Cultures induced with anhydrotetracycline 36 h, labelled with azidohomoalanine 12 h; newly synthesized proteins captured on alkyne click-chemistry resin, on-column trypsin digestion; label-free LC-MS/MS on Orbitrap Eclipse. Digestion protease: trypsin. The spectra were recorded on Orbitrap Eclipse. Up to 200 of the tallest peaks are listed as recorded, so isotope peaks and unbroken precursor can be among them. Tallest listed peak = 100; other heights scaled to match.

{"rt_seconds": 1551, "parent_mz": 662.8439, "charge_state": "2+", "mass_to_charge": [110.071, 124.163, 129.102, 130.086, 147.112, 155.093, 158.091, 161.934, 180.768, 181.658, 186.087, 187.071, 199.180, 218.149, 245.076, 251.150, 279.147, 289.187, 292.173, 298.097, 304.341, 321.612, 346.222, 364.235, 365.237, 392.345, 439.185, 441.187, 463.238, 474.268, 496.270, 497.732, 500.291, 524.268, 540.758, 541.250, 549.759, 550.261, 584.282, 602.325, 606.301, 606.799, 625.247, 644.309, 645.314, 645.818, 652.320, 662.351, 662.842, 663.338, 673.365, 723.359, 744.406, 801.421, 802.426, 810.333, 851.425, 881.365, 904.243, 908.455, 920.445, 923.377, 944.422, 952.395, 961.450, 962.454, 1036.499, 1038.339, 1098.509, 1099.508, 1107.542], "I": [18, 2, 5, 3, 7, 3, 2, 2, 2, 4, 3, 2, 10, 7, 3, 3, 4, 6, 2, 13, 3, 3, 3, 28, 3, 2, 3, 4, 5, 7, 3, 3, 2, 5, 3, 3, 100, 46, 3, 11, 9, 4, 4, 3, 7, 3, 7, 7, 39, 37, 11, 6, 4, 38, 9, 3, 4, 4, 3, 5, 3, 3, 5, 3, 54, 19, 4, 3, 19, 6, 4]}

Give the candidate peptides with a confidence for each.
1. IIHC[+57.0215]GAAGAGQAAK: confident

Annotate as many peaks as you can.
imm. H (110.07), y1-H2O (129.10), y1-NH3 (130.09), y1 (147.11), GQ-CO internal (158.09), GQ internal (186.09), a2 (199.18), y2 (218.15), IH internal (251.15), y3 (289.19), HC[+57.0215] internal (298.10), b3-H2O (346.22), b3 (364.24), b3 isotope (365.24), y5 (474.27), a4 (496.27), b4 (524.27), y12-NH3^2 (541.25), y12^2 (549.76), y12^2 isotope (550.26), y7 (602.33), y13^2 (606.30), y13^2 isotope (606.80), b6 (652.32), p^2 (662.84), p^2 isotope (663.34), y8 (673.37), b7 (723.36), y9 (744.41), y10 (801.42), y10 isotope (802.43), b9 (851.43), y11-NH3 (944.42), y11 (961.45), y11 isotope (962.45), b11 (1036.50), y12 (1098.51), y12 isotope (1099.51), b12 (1107.54)